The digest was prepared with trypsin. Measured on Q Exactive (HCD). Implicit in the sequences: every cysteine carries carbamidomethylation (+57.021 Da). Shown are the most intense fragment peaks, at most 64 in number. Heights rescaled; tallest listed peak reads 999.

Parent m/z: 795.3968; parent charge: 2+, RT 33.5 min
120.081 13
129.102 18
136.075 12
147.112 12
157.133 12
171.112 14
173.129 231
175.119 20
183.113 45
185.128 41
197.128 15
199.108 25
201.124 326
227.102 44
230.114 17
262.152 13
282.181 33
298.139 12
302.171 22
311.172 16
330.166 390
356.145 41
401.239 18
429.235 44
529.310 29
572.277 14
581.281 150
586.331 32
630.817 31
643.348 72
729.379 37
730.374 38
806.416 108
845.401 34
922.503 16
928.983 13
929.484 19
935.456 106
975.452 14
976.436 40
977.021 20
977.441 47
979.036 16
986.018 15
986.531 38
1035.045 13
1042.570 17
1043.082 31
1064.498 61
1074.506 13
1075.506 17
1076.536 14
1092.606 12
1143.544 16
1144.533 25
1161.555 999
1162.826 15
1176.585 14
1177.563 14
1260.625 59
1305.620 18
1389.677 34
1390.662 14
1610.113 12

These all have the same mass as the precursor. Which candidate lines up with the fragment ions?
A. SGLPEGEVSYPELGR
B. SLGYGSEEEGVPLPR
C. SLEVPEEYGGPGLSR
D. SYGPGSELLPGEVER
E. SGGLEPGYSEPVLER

Answer: C, SLEVPEEYGGPGLSR.

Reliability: 0.99
Fragment ions:
immonium Y	136.075
int. GL	171.112
a2	173.129
y1	175.119
b2-H2O	183.113
int. VP	197.128
int. PE-CO	199.108
b2	201.124
int. PE	227.102
y2	262.152
a3	302.171
b3	330.166
int. PEE	356.145
a4	401.239
b4	429.235
y5	529.310
y11-H2O++	572.277
y11++	581.281
y6	586.331
y12++	630.817
y7	643.348
y8	806.416
y9	935.456
y10	1064.498
y11-H2O	1143.544
y11-NH3	1144.533
y11	1161.555
y12	1260.625
y13	1389.677